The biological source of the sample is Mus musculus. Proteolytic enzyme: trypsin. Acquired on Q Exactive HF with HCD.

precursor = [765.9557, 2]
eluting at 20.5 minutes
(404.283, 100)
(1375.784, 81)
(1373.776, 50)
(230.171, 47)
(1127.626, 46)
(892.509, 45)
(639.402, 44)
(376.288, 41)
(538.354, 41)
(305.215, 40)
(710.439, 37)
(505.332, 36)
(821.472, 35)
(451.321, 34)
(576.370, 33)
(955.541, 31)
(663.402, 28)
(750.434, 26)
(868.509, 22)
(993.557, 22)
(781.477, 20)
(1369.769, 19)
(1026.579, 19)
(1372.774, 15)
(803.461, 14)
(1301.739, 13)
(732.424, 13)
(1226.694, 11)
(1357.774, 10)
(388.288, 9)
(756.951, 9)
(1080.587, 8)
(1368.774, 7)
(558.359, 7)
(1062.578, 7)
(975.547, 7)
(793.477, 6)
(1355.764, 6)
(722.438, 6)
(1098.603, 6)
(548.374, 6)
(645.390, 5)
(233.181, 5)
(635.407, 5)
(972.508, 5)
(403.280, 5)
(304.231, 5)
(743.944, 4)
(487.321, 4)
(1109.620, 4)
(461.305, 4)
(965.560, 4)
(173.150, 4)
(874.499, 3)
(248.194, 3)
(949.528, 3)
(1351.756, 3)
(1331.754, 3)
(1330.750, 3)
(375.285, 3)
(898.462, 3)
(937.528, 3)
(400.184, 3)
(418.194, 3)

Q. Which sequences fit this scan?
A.
* (tmtpro)-VTASSAATSK(tmtpro) - 99%

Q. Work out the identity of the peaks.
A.
305.215,tag ion
376.288,a1
404.283,b1
451.321,y1
487.321,b2-H2O
505.332,b2
538.354,y2
548.374,a3
558.359,b3-H2O
576.370,b3
635.407,a4
639.402,y3
645.390,b4-H2O
663.402,b4
710.439,y4
722.438,a5
732.424,b5-H2O
750.434,b5
756.951,p-H2O^2
781.477,y5
793.477,a6
803.461,b6-H2O
821.472,b6
868.509,y6
874.499,b7-H2O
892.509,b7
937.528,y7-H2O
955.541,y7
965.560,a8
975.547,b8-H2O
993.557,b8
1026.579,y8
1062.578,b9-H2O
1080.587,b9
1109.620,y9-H2O
1127.626,y9

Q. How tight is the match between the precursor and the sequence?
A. With a calculated m/z of 765.9528, the error comes to +3.8 ppm.

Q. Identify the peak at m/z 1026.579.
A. At m/z 1026.579 the ion is y8, which denotes the last 8 residues (ASSAATSK), charge 1+.

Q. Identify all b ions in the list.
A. b1, b2, b3, b4, b5, b6, b7, b8 and b9.

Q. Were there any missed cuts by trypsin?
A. There are none.